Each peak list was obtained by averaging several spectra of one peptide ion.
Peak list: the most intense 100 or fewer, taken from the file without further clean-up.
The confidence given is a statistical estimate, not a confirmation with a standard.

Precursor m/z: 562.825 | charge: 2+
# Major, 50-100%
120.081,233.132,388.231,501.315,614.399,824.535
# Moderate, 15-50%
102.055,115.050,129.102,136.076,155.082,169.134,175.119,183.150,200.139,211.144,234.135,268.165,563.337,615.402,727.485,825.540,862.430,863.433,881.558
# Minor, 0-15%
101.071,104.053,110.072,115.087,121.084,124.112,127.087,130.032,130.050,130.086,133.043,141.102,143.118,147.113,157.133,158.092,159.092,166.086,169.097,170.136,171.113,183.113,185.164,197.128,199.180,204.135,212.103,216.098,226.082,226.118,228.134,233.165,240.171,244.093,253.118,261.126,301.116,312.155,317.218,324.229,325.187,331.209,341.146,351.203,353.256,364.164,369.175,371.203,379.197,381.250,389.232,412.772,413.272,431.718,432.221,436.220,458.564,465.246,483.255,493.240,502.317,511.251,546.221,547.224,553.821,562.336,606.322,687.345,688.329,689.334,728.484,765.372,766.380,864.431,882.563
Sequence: GGEGPIIIGGVR - very high, 99%
Modified residues: none
Elemental formula: C49H85N15O15
Share of listed intensity explained: 48%
Source protein: 2-C-methyl-D-erythritol 2,4-cyclodiphosphate synthase (ispF, P62617)
Organism: Escherichia coli
Residues whose order the peaks leave open: G10-V11
Peaks accounted for: 175.119 = y1 | 331.209 = y3 | 388.231 = y4 | 501.315 = y5 | 614.399 = y6 | 727.485 = y7 | 824.535 = y8 | 412.772 = y8^2+ | 881.558 = y9 | 115.050 = b2 | 244.093 = b3 | 301.116 = b4 | 511.251 = b6 | 158.092 = y1-17 | 371.203 = y4-17 | 226.082 = b3-18 | 493.240 = b6-18 | 606.322 = b7-18 | 216.098 = a3 | 483.255 = a6 | 553.821 = prec-18^2+ | 228.134 = int(IGG) | 268.165 = int(GPI) | 324.229 = int(PII) | 341.146 = int(GEGP) | 381.250 = int(GPII) | 102.055 = immonium E | 389.232 = y4 isotope | 413.272 = y8^2+ isotope | 502.317 = y5 isotope | 615.402 = y6 isotope | 728.484 = y7 isotope | 825.540 = y8 isotope | 882.563 = y9 isotope

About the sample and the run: Origin (species): Escherichia coli. Fragmentation used: HCD.